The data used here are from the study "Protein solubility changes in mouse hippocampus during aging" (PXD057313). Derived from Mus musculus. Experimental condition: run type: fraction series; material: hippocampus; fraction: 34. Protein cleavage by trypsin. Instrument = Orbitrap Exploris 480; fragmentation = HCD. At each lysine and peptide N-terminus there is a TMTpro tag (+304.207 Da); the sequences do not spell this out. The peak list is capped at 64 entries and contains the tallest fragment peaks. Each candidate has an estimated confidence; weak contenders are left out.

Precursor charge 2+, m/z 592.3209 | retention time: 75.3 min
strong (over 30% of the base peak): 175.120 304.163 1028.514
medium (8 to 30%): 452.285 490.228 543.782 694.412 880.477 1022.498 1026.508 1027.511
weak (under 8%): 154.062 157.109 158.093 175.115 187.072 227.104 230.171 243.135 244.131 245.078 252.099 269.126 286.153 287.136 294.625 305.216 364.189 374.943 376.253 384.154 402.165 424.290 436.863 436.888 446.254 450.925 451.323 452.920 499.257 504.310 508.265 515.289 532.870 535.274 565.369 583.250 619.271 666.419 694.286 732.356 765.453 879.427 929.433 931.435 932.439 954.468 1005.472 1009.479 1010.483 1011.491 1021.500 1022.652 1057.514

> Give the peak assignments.
y1+ +R 175.120 | y2+ +E 304.163 | y4+ +AD 490.228 | y5+ +E 619.271 | y6+ +L 732.356 | b1+ +F 452.285 | b2+ +L 565.369 | b3+ +E 694.412 | b4+ +A 765.453 | b5+ +D 880.477 | y1-H2O+ 157.109 | y1-NH3+ 158.093 | y2-H2O+ 286.153 | y2-NH3+ 287.136 | y3-NH3+ 402.165 | a1+ 424.290 | a3+ 666.419 | AD internal 187.072 | LE internal 243.135 | DE internal 245.078 | cleaved tag 305.216

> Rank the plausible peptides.
FLEADER
Assignment confidence: high

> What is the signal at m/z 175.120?
At m/z 175.120: y1+, corresponding to the last residue (R), charge 1+.

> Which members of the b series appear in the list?
b1, b2, b3, b4 and b5.

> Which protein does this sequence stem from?
Geranylgeranyl transferase type-2 subunit alpha (Rabggta, Q9JHK4), residues 135 to 141 (other genes whose proteins hold it: 1).